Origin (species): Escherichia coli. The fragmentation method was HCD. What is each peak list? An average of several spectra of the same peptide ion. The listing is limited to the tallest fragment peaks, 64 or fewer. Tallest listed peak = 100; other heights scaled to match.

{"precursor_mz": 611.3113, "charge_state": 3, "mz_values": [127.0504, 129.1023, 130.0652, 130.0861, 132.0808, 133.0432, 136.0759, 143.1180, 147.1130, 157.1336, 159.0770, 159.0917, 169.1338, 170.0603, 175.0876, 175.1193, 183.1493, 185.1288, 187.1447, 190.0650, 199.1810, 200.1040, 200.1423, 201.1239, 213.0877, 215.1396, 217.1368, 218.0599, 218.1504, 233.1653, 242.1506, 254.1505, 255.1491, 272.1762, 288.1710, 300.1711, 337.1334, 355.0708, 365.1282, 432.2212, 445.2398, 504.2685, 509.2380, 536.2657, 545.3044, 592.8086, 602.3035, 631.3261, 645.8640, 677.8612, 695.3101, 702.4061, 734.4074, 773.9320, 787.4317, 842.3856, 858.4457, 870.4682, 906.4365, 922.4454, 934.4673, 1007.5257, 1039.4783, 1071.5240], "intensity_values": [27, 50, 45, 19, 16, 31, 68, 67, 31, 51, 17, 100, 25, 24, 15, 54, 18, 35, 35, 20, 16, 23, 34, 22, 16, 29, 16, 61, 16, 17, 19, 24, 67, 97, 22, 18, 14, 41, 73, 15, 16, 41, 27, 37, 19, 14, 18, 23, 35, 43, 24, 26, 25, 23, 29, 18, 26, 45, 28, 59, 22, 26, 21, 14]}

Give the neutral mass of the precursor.
The value is 1830.912 Da, the product of (m/z − 1.00728) and 3.

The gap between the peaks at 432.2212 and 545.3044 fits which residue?
Gap of 113.0832 observed, consistent with residue mass 113.0841 for leucine or isoleucine (L/I).

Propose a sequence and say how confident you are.
C[+57.0215]GFLGLLHM[+15.9949]EIIQER [0.99]

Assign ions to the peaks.
133.0432 -> a1 | 175.1193 -> y1 | 190.0650 -> a2 | 218.0599 -> b2 | 337.1334 -> a3 | 365.1282 -> b3 | 432.2212 -> y3 | 504.2685 -> y8-CH4SO²⁺ | 536.2657 -> y8²⁺ | 545.3044 -> y4 | 592.8086 -> y9²⁺ | 645.8640 -> y11-CH4SO²⁺ | 677.8612 -> y11²⁺ | 702.4061 -> y12-CH4SO²⁺ | 734.4074 -> y12²⁺ | 787.4317 -> y6 | 870.4682 -> y7-CH4SO | 934.4673 -> y7 | 1007.5257 -> y8-CH4SO | 1071.5240 -> y8

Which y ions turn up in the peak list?
y1, y3, y4, y6, y7, y8, y9, y11 and y12.

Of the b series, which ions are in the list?
b2 and b3.

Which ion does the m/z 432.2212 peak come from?
It is y3 at m/z 432.2212: the last 3 residues (QER), charge 1+.